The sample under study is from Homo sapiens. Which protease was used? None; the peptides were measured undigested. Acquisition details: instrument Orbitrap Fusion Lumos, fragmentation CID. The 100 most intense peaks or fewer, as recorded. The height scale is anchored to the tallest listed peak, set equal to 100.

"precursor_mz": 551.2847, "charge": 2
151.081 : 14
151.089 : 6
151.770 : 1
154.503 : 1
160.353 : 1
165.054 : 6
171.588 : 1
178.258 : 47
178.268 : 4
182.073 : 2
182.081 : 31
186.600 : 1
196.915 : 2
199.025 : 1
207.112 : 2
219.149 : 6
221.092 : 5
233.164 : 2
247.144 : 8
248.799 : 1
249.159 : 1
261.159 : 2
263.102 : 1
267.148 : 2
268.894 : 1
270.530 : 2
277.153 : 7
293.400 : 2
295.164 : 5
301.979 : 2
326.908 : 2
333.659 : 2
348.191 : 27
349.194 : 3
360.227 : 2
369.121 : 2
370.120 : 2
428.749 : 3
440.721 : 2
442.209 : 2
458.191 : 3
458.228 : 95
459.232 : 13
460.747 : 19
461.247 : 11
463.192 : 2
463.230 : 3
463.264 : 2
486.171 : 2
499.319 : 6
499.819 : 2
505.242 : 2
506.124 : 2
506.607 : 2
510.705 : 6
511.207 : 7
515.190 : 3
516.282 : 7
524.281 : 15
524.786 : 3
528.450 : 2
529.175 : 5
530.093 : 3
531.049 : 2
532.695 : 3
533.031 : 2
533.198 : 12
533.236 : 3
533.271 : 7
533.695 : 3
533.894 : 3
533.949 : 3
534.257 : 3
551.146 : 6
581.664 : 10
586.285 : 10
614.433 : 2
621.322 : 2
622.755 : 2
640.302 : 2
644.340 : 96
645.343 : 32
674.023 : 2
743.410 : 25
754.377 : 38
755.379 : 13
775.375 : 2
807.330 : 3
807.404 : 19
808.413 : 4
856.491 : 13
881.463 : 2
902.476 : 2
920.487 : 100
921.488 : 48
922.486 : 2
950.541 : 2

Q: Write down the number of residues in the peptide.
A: 9 residues in total.

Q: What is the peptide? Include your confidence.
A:
1. FLSPAQYLY, probability 0.99

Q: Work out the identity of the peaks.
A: 182.081 [y1], 295.164 [y2], 458.228 [y3], 586.285 [y4], 754.377 [y6], 261.159 [b2], 348.191 [b3], 516.282 [b5], 644.340 [b6], 807.404 [b7], 920.487 [b8], 277.153 [y2-H2O], 640.302 [y5-NH3], 902.476 [b8-H2O], 233.164 [a2], 349.194 [b3 iso1], 459.232 [y3 iso1], 645.343 [b6 iso1], 755.379 [y6 iso1], 808.413 [b7 iso1], 921.488 [b8 iso1], 922.486 [b8 iso2]

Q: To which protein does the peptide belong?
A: Nuclear protein MDM1 (MDM1, Q8TC05), residues 312 to 320.

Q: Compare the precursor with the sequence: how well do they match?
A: The calculated value is m/z 551.2844, and the resulting error is +0.5 ppm.

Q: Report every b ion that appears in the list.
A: b2, b3, b5, b6, b7 and b8.

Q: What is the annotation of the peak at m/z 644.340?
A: m/z 644.340 represents b6, namely the first 6 residues (FLSPAQ), charge 1+.